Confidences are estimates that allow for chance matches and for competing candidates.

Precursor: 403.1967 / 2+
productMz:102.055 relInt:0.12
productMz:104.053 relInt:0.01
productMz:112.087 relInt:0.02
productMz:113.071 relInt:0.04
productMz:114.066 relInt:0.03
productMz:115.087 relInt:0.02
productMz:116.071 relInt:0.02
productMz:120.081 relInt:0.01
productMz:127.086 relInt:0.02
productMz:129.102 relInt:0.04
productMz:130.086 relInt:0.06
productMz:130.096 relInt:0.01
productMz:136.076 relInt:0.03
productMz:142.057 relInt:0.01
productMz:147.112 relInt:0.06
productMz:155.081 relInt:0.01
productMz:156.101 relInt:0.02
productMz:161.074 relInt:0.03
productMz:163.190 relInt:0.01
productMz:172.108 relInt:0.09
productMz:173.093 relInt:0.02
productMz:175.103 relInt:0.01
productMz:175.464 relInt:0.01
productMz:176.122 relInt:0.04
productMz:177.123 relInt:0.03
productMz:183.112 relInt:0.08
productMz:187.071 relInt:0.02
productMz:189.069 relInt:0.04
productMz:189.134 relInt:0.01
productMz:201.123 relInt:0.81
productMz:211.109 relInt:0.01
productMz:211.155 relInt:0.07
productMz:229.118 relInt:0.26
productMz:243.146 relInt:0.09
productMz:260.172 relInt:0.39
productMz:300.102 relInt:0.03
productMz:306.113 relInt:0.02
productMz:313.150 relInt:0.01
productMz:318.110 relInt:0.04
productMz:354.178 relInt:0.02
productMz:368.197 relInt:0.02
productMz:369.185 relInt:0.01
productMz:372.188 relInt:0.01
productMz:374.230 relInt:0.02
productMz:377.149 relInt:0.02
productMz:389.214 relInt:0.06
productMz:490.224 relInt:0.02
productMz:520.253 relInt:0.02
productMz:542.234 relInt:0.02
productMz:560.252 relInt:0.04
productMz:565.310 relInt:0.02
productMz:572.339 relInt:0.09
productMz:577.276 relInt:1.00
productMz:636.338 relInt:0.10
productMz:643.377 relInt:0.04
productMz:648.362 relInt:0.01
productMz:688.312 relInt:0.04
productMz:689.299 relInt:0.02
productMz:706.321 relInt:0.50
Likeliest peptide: VEGMEAR(+14.02) (90%)
Calculated mass: 804.3800 Da; Precursor mass error: -1.4 ppm; Share of listed intensity explained: 77%; Protein's organism: Bacillus subtilis; Order not shown by the fragments: none
Marked peaks:
| m/z | ion |
|---|---|
| 102.055 | imm. E |
| 104.053 | imm. M |
| 161.074 | GM-CO internal |
| 172.108 | y1-NH3+ |
| 187.071 | EG internal |
| 189.069 | GM internal |
| 189.134 | y1+ |
| 201.123 | a2+ |
| 211.109 | b2-H2O+ |
| 229.118 | b2+ |
| 243.146 | y2-NH3+ |
| 260.172 | y2+ |
| 300.102 | EGM-H2O internal |
| 318.110 | EGM internal |
| 372.188 | y3-NH3+ |
| 389.214 | y3+ |
| 520.253 | y4+ |
| 560.252 | y5-NH3+ |
| 577.276 | y5+ |
| 688.312 | y6-H2O+ |
| 689.299 | y6-NH3+ |
| 706.321 | y6+ |

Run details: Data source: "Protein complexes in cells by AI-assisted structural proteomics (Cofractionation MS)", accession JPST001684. Sample: Bacillus subtilis subsp. subtilis str. 168. The sample: strain: 168. Digestion of the proteins employed trypsin. Which instrument? Q Exactive.